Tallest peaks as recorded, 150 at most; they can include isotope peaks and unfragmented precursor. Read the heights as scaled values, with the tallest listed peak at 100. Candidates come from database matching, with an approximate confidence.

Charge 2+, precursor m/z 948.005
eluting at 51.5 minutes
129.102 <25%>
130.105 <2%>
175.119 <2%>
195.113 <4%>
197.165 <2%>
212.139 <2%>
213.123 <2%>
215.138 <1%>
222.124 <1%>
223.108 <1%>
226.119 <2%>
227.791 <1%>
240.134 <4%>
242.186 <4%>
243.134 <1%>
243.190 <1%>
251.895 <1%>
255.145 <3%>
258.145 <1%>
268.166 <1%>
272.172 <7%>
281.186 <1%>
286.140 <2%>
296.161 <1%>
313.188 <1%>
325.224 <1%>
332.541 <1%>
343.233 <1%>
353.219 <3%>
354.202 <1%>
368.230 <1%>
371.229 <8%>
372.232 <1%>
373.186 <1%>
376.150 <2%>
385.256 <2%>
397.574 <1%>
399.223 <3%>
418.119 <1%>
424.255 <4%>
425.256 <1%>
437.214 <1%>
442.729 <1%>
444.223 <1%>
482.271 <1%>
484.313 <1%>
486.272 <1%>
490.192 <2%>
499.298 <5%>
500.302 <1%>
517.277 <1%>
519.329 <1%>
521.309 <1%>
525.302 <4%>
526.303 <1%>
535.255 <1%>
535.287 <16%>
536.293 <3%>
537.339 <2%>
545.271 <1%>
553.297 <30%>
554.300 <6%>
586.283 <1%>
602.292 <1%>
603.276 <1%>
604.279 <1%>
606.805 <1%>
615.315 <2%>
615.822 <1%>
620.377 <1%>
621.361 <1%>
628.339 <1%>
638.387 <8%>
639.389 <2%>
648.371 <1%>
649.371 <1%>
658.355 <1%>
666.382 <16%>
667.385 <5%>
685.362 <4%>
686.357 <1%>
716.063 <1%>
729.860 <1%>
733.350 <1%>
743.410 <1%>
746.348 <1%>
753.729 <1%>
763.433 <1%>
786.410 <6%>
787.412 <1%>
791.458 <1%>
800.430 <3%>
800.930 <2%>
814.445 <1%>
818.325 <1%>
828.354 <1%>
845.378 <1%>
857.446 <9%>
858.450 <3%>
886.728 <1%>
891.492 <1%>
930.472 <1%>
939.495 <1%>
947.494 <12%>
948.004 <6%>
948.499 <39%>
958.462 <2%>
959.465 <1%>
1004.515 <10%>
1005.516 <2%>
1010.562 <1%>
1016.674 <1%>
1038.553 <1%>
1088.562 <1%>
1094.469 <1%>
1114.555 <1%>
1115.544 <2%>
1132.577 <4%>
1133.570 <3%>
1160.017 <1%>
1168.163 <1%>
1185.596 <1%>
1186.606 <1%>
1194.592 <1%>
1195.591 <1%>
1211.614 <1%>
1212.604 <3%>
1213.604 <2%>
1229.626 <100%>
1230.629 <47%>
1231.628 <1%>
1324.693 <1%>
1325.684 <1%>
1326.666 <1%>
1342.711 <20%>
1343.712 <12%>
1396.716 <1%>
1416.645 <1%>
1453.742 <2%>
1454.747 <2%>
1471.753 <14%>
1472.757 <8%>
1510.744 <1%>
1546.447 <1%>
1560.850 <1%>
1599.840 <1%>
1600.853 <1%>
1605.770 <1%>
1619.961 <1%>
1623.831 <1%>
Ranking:
#1 (pyro)-QAIKELPQFATGENLPR: 99%
Modified residues: cyclisation to pyroglutamate on the N-terminus
Molecular formula: C85H135N23O26
Matched intensity: 75%
Cleavages seen: 14 of 16
Protein: Apoptosis inhibitor 5 (API5, Q9BZZ5)
Location: 81-97
Taxon: Homo sapiens
Fragment annotation: y1 175.119 | internal EL-CO 215.138 | internal PQ 226.119 | internal KE-H2O 240.134 | internal IK 242.186 | internal EL 243.134 | internal IK 13C 243.190 | y2-NH3 255.145 | internal KE 258.145 | a3 268.166 | y2 272.172 | b3 296.161 | internal IKE-H2O 353.219 | y3-NH3 368.230 | internal IKE 371.229 | internal IKE 13C 372.232 | internal PQF 373.186 | y3 385.256 | b4 424.255 | b4 13C 425.256 | internal PQFA 444.223 | y4-NH3 482.271 | internal IKEL 484.313 | internal LPQF 486.272 | y4 499.298 | y4 13C 500.302 | a5 525.302 | a5 13C 526.303 | b5-H2O 535.287 | b5-H2O 13C 536.293 | internal PQFAT 545.271 | b5 553.297 | b5 13C 554.300 | internal PQFATG 602.292 | y11-NH3++ 606.805 | y11++ 615.315 | y11++ 13C 615.822 | y5 628.339 | a6 638.387 | a6 13C 639.389 | b6-H2O 648.371 | b6-H2O 13C 649.371 | b6 666.382 | b6 13C 667.385 | y6 685.362 | b7 763.433 | y7 786.410 | y7 13C 787.412 | y14++ 800.430 | y14++ 13C 800.930 | y8 857.446 | y8 13C 858.450 | b8 891.492 | parent-NH3++ 939.495 | parent++ 948.004 | y9 1004.515 | y9 13C 1005.516 | a9 1010.562 | b9 1038.553 | y10-H2O 1114.555 | y10-NH3 1115.544 | y10 1132.577 | y11-H2O 1211.614 | y11-NH3 1212.604 | y11-NH3 13C 1213.604 | y11 1229.626 | y11 13C 1230.629 | y11 13C2 1231.628 | y12-H2O 1324.693 | y12-NH3 1325.684 | y12 1342.711 | y12 13C 1343.712 | b13 1396.716 | y13-H2O 1453.742 | y13-H2O 13C 1454.747 | y13 1471.753 | y13 13C 1472.757 | b14 1510.744 | y14 1599.840 | y14 13C 1600.853 | b15 1623.831

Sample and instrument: Species: Homo sapiens. Enzymatic digestion was performed using trypsin. The data were collected using HCD fragmentation.